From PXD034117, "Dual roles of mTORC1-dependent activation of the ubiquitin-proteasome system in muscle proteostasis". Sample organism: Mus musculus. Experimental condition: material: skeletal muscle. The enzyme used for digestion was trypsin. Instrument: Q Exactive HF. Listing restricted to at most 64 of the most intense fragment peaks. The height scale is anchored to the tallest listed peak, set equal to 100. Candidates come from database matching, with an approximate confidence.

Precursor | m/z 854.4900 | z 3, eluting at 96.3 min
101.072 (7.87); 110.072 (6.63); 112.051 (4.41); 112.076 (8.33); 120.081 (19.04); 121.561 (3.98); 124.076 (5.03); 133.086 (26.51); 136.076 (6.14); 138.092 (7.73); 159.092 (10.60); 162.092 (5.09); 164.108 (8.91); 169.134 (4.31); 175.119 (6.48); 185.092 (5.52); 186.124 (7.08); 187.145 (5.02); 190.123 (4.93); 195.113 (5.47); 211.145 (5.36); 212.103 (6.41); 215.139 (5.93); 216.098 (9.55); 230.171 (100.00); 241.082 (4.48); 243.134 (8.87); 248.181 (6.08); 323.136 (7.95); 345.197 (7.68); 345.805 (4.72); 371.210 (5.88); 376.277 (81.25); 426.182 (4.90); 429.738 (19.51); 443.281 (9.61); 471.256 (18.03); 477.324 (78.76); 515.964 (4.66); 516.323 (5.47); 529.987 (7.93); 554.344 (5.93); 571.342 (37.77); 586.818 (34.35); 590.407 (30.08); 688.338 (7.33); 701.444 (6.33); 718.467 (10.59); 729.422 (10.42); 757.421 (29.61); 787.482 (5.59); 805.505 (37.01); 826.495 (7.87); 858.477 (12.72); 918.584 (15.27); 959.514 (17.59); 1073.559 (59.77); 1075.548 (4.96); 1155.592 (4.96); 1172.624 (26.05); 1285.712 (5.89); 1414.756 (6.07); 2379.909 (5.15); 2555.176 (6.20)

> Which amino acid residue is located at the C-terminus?
Lysine, written K.

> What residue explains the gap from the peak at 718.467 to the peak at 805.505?
They sit 87.038 apart, and that matches serine (S) (residue mass 87.032).

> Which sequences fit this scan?
[+229.1629]-VNQWTTNVLEQTLSQLTK[+229.1629]
Match probability: 99%

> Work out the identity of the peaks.
230.171 = intact tag, 376.277 = y1, 477.324 = y2, 1073.559 = b7, 571.342 = b3, 805.505 = y5, 590.407 = y3, 757.421 = b4, 1172.624 = b8, 959.514 = b6, 918.584 = y6, 858.477 = b5, 159.092 = imm(W), 718.467 = y4, 729.422 = a4, 443.281 = b2, 216.098 = int(TN), 243.134 = int(LE), 101.072 = imm(Q), 701.444 = y4-NH3, 1414.756 = b10, 215.139 = int(TL), 1285.712 = b9, 787.482 = y5-H2O, 187.145 = int(TL-CO), 1155.592 = b8-NH3

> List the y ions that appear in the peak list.
y1, y2, y3, y4, y5 and y6.